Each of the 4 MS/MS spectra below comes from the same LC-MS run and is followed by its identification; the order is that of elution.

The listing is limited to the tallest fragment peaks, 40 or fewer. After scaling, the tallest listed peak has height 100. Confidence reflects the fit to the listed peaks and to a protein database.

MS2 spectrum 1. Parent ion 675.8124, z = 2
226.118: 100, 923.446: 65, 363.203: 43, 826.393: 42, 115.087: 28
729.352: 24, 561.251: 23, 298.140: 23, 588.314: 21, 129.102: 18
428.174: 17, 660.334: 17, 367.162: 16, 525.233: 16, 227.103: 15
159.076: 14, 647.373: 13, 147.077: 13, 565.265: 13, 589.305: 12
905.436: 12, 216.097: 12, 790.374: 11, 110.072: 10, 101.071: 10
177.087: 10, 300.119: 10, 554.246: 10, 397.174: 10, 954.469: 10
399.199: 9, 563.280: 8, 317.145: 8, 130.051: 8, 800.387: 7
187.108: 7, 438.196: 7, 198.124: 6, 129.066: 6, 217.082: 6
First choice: SDPQPPPAPEASAS, very likely
Molecular formula: C57H87N15O23
Cleavages seen: 5 of 13
Identified fragments:
y2 +AS 177.087
y6 561.251
y9 +PPA 826.393
y10 +P 923.446
b3 +SDP 300.119
b4 +Q 428.174
b5 +P 525.233
b8 +PPA 790.374
y2-H2O 159.076
y4-H2O 317.145
y10-H2O 905.436
internal APE 298.140
internal PPPA 363.203
internal DPQP 438.196
internal PPAPEA 563.280
internal PQPPPA 588.314
imm. Q 101.071

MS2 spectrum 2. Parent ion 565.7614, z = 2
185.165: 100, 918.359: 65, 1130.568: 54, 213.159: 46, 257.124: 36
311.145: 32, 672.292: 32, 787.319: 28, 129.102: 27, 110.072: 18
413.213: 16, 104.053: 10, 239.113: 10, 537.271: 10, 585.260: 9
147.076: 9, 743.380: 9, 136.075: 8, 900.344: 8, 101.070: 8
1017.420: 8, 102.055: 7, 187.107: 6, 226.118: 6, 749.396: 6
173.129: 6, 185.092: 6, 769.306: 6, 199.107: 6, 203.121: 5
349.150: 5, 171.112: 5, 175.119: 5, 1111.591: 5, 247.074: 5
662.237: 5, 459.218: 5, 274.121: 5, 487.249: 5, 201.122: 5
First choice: IVMDSGDGVTH, near certain
Molecular formula: C46H75N13O18S
Cleavages seen: 7 of 10
Identified fragments:
y2 +TH 257.124
y4 +GV 413.213
y6 +GD 585.260
y7 +S 672.292
y8 +D 787.319
y9 +M 918.359
y10 +V 1017.420
b2 +IV 213.159
y2-H2O 239.113
y8-H2O 769.306
y9-H2O 900.344
a2 185.165
internal VT-CO 173.129
internal VT 201.122
internal MD 247.074
imm. M 104.053
imm. H 110.072

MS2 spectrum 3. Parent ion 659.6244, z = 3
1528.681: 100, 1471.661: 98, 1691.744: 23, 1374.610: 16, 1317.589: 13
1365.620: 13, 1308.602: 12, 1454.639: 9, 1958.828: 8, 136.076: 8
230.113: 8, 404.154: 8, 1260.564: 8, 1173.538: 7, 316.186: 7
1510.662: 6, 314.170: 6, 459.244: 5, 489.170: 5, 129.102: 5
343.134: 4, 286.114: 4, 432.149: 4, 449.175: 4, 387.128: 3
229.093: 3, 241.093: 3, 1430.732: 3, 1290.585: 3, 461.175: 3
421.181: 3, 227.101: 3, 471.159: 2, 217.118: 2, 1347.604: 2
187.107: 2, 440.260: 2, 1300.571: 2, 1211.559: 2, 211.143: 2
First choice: GGGNYGPGGSGGSGGYGGRSRY, very likely
Molecular formula: C81H117N29O30
Cleavages seen: 7 of 21
Identified fragments:
y12 1173.538
y13 +S 1260.564
y14 +G 1317.589
y15 +G 1374.610
y16 +P 1471.661
y17 +G 1528.681
y18 +Y 1691.744
b4 286.114
b5 +Y 449.175
y14-NH3 1300.571
y16-NH3 1454.639
y17-H2O 1510.662
b5-NH3 432.149
b6-NH3 489.170
a5 421.181
internal GGN 229.093
imm. Y 136.076

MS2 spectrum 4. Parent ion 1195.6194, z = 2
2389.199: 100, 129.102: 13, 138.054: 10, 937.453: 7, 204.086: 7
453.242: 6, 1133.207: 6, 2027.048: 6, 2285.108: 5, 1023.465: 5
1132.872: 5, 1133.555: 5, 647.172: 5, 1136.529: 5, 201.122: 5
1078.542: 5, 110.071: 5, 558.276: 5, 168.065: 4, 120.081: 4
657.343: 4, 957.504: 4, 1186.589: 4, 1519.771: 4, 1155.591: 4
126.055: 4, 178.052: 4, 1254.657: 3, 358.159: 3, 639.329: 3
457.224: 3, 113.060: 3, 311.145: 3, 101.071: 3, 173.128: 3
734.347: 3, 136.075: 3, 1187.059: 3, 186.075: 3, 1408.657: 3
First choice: TVVEEVVDGKVVSSEVKEIEES, very likely
Molecular formula: C102H172N24O41
Cleavages seen: 7 of 21
Identified fragments:
y6 734.347
y10 1136.529
y14 1519.771
b2 +TV 201.122
b5 +VEE 558.276
b6 +V 657.343
b18++ 957.504
b6-H2O 639.329
a2 173.128

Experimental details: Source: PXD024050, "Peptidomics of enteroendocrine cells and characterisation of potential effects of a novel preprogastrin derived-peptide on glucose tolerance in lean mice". Species: Mus musculus. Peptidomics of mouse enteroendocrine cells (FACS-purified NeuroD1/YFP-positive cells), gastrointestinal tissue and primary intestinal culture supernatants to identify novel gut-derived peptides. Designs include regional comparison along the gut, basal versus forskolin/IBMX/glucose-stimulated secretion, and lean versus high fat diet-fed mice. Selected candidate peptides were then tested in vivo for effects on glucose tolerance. Protease treatment was omitted before the peptides were measured. The data come from Q Exactive.